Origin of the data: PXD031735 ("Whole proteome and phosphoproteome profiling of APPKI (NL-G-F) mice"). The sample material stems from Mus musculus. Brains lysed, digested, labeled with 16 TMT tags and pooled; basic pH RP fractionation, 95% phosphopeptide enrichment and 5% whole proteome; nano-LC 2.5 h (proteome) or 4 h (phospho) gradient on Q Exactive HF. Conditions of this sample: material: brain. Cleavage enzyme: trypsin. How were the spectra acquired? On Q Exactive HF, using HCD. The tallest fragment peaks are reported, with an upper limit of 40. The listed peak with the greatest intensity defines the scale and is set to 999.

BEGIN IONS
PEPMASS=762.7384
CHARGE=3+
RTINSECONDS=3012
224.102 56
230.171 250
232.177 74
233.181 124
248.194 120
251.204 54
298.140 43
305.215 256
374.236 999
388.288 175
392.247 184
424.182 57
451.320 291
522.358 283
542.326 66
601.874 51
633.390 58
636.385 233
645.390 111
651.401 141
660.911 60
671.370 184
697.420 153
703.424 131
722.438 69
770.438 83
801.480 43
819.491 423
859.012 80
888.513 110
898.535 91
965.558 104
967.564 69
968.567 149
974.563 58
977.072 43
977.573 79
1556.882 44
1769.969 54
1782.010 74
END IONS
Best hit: (tmtpro)-S(ph)PAEVK(tmtpro)S(ph)PAEAK(tmtpro)
Probability correct: 99%
Modified residues: a TMTpro tag on the N-terminus, phosphorylation on S1, a TMTpro tag on K6, phosphorylation on S7 and a TMTpro tag on K12
Mass error: +1.9 ppm
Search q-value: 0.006
Source protein: Neurofilament heavy polypeptide (Nefh, P19246)
Location: 697-708
Taxon: Mus musculus
Neutral mass: 2285.193 Da
Peak identities:
mz,ion
298.140,internal PAE
305.215,intact tag
451.320,y1
522.358,y2
542.326,b3-H3PO4
601.874,b6-H3PO4^2
633.390,y3-H2O
651.401,y3
660.911,y7-H3PO4^2
671.370,b4-H3PO4
722.438,y4
770.438,b5-H3PO4
801.480,y5-H2O
819.491,y5
859.012,y11-H3PO4^2
888.513,y6-H3PO4